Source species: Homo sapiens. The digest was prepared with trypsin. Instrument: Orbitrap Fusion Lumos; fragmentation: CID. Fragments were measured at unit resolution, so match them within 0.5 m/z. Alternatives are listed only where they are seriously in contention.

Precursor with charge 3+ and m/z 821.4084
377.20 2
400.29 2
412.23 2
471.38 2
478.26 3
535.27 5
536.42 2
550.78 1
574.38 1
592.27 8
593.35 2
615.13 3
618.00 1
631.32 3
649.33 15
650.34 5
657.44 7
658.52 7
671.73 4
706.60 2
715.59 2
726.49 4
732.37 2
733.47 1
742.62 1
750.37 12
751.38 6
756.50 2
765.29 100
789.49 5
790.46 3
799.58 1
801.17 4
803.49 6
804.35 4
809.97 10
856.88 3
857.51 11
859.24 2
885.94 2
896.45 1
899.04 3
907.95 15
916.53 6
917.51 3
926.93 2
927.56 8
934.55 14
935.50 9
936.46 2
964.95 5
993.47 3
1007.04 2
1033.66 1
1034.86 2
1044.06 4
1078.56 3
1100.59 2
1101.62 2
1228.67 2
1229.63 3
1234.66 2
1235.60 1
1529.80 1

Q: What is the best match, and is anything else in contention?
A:
- [+229.1629]-AVAWC[+57.0215]PWQSNVLATGGGTSDR	99%

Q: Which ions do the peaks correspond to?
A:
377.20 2 y3
400.29 2 b2
412.23 2 ?
471.38 2 b3
478.26 3 y4
535.27 5 y5
536.42 2 y5 iso1
550.78 1 ?
574.38 1 ?
592.27 8 y6
593.35 2 y6 iso1
615.13 3 ?
618.00 1 ?
631.32 3 y7-H2O
649.33 15 y7
650.34 5 y7 iso1
657.44 7 b4
658.52 7 ?
671.73 4 ?
706.60 2 ?
715.59 2 ?
726.49 4 ?
732.37 2 y8-H2O
733.47 1 y8-H2O iso1
742.62 1 ?
750.37 12 y8
751.38 6 y8 iso1
756.50 2 ?
765.29 100 b11 2+
789.49 5 a5
790.46 3 ?
799.58 1 ?
801.17 4 ?
803.49 6 y9-H2O
804.35 4 ?
809.97 10 ?
856.88 3 b13 2+
857.51 11 ?
859.24 2 ?
885.94 2 ?
896.45 1 ?
899.04 3 ?
907.95 15 b14 2+
916.53 6 y10-H2O
917.51 3 ?
926.93 2 ?
927.56 8 ?
934.55 14 y10
935.50 9 y10 iso1
936.46 2 ?
964.95 5 ?
993.47 3 ?
1007.04 2 ?
1033.66 1 ?
1034.86 2 ?
1044.06 4 ?
1078.56 3 ?
1100.59 2 b7
1101.62 2 ?
1228.67 2 b8
1229.63 3 ?
1234.66 2 y13
1235.60 1 y13 iso1
1529.80 1 ?

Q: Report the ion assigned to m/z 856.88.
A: The peak at m/z 856.88 is b13 2+: the first 13 residues (AVAWCPWQSNVLA), charge 2+.

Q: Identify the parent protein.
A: Cell division cycle protein 20 homolog (CDC20, Q12834), residues 360 to 380.

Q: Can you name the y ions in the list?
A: y3, y4, y5, y6, y7, y8, y10 and y13.